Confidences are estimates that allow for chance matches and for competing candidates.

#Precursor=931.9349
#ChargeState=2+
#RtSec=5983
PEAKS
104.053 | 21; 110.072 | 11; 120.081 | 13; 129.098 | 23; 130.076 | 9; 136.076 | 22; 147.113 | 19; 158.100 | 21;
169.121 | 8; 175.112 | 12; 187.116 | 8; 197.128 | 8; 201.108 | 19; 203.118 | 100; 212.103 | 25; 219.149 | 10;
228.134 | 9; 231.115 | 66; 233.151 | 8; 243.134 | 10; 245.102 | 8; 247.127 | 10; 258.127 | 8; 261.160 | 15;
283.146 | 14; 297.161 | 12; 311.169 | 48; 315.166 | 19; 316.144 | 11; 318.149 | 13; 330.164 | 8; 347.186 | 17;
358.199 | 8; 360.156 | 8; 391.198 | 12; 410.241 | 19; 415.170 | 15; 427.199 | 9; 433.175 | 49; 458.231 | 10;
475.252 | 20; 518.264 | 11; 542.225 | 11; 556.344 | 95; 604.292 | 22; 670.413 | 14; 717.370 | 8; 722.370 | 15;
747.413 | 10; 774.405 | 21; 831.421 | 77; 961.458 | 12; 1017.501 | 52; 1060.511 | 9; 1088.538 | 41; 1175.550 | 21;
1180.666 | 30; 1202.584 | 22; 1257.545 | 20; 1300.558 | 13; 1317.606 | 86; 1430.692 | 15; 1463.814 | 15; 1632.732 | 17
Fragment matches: 147.113 (y1 +K), 475.252 (y4 +QAE), 604.292 (y5 +E), 774.405 (y7 +GL), 831.421 (y8 +G), 1017.501 (y9 +W), 1088.538 (y10 +A), 1202.584 (y11 +N), 1317.606 (y12 +N(+0.98)), 1430.692 (y13 +I), 231.115 (b2 +MV), 318.149 (b3 +S), 433.175 (b4 +D), 330.164 (y3-NH3), 228.134 (internal GGL), 243.134 (internal LE), 104.053 (Imm-M)
Possible peptides:
  MVSDIN(+0.98)NAWGGLEQAEK (95%)
PTMs: deamidation on N6
Chemical formula: C79H123N21O29S
Monoisotopic mass: 1861.8516 Da
Precursor error: +1.9 ppm
Bonds covered: 12 of 16
Source protein: Alpha-actinin-1 (ACTN1, P05094)
Position in protein: 361-377

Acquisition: The sample originates from Gallus gallus. The sample: strain: specific-pathogen-free White Leghorn; material: spleen; time: 4 days post-infection. The peptides result from digestion with trypsin. Instrument = Q Exactive.